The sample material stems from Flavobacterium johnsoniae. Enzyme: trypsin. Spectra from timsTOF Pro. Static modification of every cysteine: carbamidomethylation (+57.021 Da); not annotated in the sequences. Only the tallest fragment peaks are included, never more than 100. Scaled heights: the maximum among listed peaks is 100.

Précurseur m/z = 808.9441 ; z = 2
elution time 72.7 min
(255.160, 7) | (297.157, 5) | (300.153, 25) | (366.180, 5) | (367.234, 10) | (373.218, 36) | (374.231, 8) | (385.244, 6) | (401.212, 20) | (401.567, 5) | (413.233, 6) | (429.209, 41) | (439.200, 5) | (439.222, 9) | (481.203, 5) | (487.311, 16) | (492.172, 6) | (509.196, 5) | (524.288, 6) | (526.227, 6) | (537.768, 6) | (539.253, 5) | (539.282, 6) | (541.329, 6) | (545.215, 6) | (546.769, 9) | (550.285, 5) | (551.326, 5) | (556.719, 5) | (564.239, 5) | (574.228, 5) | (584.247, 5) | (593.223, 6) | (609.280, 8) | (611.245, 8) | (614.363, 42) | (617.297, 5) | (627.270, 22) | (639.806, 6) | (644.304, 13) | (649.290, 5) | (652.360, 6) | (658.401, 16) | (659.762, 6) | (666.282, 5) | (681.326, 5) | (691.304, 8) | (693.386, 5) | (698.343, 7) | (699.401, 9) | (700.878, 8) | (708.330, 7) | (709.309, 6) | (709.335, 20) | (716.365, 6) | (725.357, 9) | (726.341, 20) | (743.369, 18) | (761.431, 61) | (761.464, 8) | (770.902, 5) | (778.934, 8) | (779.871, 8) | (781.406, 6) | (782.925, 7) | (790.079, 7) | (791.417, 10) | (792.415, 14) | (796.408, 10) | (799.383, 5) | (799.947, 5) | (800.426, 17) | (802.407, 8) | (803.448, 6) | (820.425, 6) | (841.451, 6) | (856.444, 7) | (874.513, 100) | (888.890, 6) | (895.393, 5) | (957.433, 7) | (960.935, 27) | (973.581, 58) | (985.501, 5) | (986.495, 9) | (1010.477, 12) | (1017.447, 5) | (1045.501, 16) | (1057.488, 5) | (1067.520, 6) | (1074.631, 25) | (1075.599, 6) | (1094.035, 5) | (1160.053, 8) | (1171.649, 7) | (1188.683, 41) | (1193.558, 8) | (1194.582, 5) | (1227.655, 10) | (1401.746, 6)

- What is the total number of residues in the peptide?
  Number of residues: 14.

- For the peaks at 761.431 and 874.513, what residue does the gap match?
  Gap: 113.082 | Match: leucine or isoleucine (L/I) | Residue mass: 113.084

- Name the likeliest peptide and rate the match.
  SNNLNTVIFQIRPT
Est. probability: 0.99

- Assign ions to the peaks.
  373.218 = y3 | 614.363 = y5 | 761.431 = y6 | 874.513 = y7 | 973.581 = y8 | 1074.631 = y9 | 1188.683 = y10 | 429.209 = b4 | 644.304 = b6 | 743.369 = b7 | 856.444 = b8 | 700.878 = b12^2 | 1171.649 = y10-NH3 | 699.401 = y12-H2O^2 | 526.227 = b5-NH3 | 627.270 = b6-NH3 | 725.357 = b7-H2O | 726.341 = b7-NH3 | 985.501 = b9-H2O | 986.495 = b9-NH3 | 401.212 = a4 | 800.426 = precursor-NH3^2

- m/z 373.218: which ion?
  Assignment for m/z 373.218: y3, i.e. the last 3 residues (RPT), charge 1+.